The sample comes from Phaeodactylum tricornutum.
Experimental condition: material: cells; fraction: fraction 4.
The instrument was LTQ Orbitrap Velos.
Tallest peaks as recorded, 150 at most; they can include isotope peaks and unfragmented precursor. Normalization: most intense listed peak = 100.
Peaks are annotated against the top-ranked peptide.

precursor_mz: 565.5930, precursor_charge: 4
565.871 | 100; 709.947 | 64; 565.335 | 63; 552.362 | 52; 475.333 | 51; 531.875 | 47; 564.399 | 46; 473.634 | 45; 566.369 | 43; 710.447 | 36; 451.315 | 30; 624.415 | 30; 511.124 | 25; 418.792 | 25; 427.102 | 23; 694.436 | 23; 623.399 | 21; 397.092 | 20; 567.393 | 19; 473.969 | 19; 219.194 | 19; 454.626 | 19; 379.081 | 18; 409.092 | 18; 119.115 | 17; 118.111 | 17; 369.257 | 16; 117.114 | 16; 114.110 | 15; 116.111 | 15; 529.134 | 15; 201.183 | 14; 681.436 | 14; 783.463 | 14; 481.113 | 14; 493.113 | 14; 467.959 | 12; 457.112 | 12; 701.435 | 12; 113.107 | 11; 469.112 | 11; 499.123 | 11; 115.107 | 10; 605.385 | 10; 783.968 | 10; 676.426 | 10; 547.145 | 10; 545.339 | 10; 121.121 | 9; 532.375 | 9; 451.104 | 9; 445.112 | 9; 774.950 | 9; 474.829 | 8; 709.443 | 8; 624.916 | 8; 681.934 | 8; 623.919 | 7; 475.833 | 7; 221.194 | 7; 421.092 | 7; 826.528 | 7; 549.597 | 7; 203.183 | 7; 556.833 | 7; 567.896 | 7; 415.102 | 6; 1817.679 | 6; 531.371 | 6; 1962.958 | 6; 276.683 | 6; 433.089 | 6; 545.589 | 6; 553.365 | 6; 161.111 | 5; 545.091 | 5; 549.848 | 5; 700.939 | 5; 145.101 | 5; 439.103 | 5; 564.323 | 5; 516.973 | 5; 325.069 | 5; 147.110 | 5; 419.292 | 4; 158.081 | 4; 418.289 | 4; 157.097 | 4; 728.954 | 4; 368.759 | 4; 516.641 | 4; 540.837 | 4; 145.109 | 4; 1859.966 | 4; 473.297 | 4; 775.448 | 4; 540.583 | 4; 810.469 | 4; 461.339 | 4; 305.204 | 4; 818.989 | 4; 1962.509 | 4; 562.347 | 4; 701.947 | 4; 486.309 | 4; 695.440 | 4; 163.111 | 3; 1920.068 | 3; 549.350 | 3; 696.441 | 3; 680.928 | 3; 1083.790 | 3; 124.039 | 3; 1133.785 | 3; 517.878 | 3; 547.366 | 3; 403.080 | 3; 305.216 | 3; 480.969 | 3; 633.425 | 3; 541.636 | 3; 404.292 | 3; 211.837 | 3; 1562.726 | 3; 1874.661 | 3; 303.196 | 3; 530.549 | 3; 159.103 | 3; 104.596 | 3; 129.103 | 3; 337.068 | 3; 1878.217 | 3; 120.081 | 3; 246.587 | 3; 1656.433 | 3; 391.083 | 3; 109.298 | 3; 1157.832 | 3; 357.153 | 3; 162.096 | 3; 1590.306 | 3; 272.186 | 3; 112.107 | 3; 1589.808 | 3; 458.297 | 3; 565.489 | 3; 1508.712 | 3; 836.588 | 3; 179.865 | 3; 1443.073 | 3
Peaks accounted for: 451.315 y1, 552.362 y2, 276.683 y2^2, 623.399 y3, 694.436 y4, 369.257 b1^2, 418.792 b2^2, 475.333 b3^2, 531.875 b4^2, 1133.785 b5, 567.393 b5^2, 624.415 b6^2, 681.436 b7^2, 709.947 b8^2, 783.463 b9^2, 818.989 b10^2, 605.385 y3-H2O, 303.196 y3-H2O^2, 676.426 y4-H2O, 700.939 b8-H2O^2, 701.435 b8-NH3^2, 774.950 b9-NH3^2, 810.469 b10-NH3^2, 549.597 precursor-CH4SO^4, 357.153 int ANNG, 305.216 cleaved tag, 113.107 tag reporter, 114.110 tag reporter, 115.107 tag reporter, 116.111 tag reporter, 117.114 tag reporter, 118.111 tag reporter, 119.115 tag reporter, 121.121 tag reporter, 419.292 b2^2 isotope, 475.833 b3^2 isotope, 532.375 b4^2 isotope, 549.848 precursor-CH4SO^4 isotope, 553.365 y2 isotope, 567.896 b5^2 isotope, 624.916 b6^2 isotope, 681.934 b7^2 isotope, 695.440 y4 isotope, 701.947 b8-NH3^2 isotope, 710.447 b8^2 isotope, 775.448 b9-NH3^2 isotope, 783.968 b9^2 isotope
Shortlist: {"[+304.2054]-K[+304.2054]VLIANNGM[+15.9949]AATK[+304.2054]": 0.99}
Modifications: an iTRAQ 8-plex tag on the N-terminus, an iTRAQ 8-plex tag on K1, oxidation on M9 and an iTRAQ 8-plex tag on K13 | Backbone bonds with an ion: 12 of 12 | Order taken from the database: none